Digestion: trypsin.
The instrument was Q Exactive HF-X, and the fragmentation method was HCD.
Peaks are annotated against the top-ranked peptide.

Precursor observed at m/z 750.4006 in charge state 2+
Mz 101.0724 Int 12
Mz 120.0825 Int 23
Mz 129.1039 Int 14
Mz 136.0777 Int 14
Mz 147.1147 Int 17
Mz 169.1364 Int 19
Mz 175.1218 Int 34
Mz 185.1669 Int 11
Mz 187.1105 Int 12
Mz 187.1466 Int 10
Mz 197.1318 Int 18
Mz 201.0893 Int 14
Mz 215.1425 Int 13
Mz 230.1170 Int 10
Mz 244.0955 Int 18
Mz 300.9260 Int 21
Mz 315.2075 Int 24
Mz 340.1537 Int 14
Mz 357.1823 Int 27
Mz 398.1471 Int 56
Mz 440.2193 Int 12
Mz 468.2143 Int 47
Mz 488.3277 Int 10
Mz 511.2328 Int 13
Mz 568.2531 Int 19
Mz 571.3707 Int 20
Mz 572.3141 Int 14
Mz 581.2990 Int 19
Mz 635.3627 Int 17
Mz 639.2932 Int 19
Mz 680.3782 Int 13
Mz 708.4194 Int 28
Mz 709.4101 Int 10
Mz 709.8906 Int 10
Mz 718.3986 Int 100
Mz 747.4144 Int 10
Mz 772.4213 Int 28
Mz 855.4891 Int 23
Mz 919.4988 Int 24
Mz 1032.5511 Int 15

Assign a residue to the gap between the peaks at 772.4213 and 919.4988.
Observed difference: 147.0775. Matching residue: phenylalanine (F). Residue mass: 147.0684.

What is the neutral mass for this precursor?
1498.787 Da; that is (m/z − 1.00728) times 2.

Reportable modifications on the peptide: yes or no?
Yes. The peptide carries the following: cyclisation to pyroglutamate on the N-terminus and oxidation on M8.

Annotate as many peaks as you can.
| m/z | ion |
|---|---|
| 175.1218 | y1 +R |
| 488.3277 | y4 +TLV |
| 635.3627 | y5 +M[+15.9949] |
| 772.4213 | y6 +H |
| 919.4988 | y7 +F |
| 340.1537 | b3 +[-17.0265]-QLD |
| 468.2143 | b4 +Q |
| 581.2990 | b5 +L |
| 708.4194 | y6-64 |
| 855.4891 | y7-64 |
| 572.3141 | y9-17(2+) |
| 197.1318 | a2 |
| 440.2193 | a4 |
| 718.3986 | precursor-64(2+) |
| 357.1823 | int LDQ |
| 101.0724 | Q immonium |
| 120.0825 | F immonium |

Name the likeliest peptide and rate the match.
#1 [-17.0265]-QLDQLFHM[+15.9949]TLVR: 0.99

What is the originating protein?
Uncharacterized protein (BTBSAS_30036, A0A1D2JQY4, Brochothrix thermosphacta), residues 142 to 153.